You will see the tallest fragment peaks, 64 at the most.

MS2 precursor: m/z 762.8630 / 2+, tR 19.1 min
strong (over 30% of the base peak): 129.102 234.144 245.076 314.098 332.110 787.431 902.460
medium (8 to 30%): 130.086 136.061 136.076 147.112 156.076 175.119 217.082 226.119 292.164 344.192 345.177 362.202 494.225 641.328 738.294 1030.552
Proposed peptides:
1) DESYKDPTNIQSK (99%)
Mods: none | Monoisotopic mass: 1523.7104 Da | Error: +0.7 ppm | Share of listed intensity explained: 92% | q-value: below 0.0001 | Source protein: Spectrin alpha chain, non-erythrocytic 1 (Sptan1, P16546) | Specificity: one end was not made by the enzyme
What each peak is: 147.112 -> y1; 234.144 -> y2; 362.202 -> y3; 787.431 -> y7; 902.460 -> y8; 1030.552 -> y9; 245.076 -> b2; 332.110 -> b3; 738.294 -> b6; 129.102 -> y1-H2O; 130.086 -> y1-NH3; 344.192 -> y3-H2O; 345.177 -> y3-NH3; 314.098 -> b3-H2O; 217.082 -> a2; 292.164 -> int. YK; 494.225 -> int. SYKD; 641.328 -> int. PTNIQS; 136.076 -> Imm-Y

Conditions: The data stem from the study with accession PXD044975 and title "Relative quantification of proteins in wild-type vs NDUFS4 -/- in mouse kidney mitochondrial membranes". The sample derives from Mus musculus. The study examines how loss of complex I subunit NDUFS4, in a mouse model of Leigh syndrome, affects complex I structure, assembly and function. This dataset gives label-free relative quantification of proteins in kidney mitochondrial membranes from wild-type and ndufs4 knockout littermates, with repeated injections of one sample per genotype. Sample details: material: kidney mitochondrial membranes; genotype: wild type; health: healthy; time: age 4-5 weeks. The protease here was trypsin. Instrument = Q Exactive HF; fragmentation = HCD.